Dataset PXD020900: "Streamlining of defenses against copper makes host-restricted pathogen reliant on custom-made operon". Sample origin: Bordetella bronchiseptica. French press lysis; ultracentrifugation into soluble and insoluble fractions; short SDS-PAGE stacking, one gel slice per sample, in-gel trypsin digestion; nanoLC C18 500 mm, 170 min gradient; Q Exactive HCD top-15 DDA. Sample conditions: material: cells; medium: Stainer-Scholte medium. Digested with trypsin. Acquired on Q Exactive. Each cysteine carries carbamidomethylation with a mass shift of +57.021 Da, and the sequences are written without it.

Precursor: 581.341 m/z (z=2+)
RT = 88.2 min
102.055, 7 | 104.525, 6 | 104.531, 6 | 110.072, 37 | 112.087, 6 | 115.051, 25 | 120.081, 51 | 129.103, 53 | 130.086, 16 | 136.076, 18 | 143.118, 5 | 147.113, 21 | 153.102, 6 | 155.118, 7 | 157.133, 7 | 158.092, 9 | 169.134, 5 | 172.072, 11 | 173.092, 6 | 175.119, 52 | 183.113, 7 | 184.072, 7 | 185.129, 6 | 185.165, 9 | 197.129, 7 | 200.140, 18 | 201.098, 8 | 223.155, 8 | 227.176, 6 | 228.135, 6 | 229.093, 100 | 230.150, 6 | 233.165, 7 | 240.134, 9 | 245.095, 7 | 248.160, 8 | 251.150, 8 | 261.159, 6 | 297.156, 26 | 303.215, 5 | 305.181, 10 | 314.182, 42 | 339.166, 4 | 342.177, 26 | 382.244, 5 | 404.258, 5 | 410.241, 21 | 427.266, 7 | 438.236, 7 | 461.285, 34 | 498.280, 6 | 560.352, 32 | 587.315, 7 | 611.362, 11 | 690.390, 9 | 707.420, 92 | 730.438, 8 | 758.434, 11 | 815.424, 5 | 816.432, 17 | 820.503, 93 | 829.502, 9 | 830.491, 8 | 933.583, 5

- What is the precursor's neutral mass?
  1160.667 Da [(m/z − 1.00728) × 2].

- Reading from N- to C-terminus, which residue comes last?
  Arginine, R.

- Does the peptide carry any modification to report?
  No, nothing to report.

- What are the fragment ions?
    175.12 y1
  303.22 y2
  404.26 y3
  461.29 y4
  560.35 y5
  707.42 y6
  820.50 y7
  933.58 y8
  115.05 b2
  229.09 b3
  342.18 b4
  158.09 y1-NH3
  690.39 y6-NH3
  438.24 b5-NH3
  201.10 a3
  314.18 a4
  172.07 int(GN)
  200.14 int(NI-CO)
  227.18 int(IL)
  228.14 int(NI)
  230.15 int(TK)
  233.17 int(LF-CO)
  261.16 int(LF)
  112.09 imm. R-NH3
  120.08 imm. F

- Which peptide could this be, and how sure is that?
  GGNILFVGTKR 99%

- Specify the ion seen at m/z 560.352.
  The annotation at m/z 560.352 is y5, which stands for the last 5 residues (VGTKR), charge 1+.